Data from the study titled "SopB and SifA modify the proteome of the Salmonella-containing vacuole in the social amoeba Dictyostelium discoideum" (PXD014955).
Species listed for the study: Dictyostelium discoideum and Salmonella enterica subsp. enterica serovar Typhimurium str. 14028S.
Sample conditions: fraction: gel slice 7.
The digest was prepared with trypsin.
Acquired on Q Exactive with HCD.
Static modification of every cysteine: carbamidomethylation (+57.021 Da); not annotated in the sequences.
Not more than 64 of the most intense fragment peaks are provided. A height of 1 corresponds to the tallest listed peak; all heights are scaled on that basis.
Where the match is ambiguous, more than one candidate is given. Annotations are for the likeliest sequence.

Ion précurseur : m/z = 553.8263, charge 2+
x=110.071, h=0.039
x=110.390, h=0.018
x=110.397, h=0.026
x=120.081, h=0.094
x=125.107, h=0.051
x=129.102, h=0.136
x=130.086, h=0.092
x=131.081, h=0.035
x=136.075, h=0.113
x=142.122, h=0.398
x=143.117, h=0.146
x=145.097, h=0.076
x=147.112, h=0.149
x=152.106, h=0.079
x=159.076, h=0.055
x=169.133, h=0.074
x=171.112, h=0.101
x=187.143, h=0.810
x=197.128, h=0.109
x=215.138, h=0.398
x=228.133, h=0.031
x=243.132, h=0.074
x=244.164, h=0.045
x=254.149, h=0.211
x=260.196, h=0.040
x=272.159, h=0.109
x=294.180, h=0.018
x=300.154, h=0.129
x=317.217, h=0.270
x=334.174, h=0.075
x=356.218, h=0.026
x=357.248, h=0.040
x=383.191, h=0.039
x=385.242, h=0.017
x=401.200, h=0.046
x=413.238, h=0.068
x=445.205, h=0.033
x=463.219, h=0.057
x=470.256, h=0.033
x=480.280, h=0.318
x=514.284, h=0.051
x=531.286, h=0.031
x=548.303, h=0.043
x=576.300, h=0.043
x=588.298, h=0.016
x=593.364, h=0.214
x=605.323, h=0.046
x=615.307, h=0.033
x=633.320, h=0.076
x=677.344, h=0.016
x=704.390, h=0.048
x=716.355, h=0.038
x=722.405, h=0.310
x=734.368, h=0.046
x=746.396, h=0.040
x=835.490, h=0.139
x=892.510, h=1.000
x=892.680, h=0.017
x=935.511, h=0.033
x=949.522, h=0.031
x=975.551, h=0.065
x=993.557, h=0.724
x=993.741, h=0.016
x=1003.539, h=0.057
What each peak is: y1 at 147.112 | y2 at 260.196 | y3 at 317.217 | y4 at 480.280 | y5 at 593.364 | y6 at 722.405 | y7 at 835.490 | y8 at 892.510 | y9 at 993.557 | b2 at 215.138 | b3 at 272.159 | b4 at 385.242 | b5 at 514.284 | y1-18 at 129.102 | y1-17 at 130.086 | y6-18 at 704.390 | y9-18 at 975.551 | b2-18 at 197.128 | b3-18 at 254.149 | a2 at 187.143 | a3 at 244.164 | a4 at 357.248 | int TG-28 at 131.081 | int GL-28 at 143.117 | int TG at 159.076 | int GL at 171.112 | int LE at 243.132 | int GLE at 300.154 | int LYG at 334.174 | int LEL at 356.218 | int TGLE at 401.200 | int GLEL at 413.238 | int ELYG at 463.219 | imm(Y) at 136.075
Hits:
  ITGLELYGIK (prob. 99%)
Mods: none
Elemental formula: C52H87N11O15
Calculated mass: 1105.6383 Da
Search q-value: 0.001
Order taken from the database: none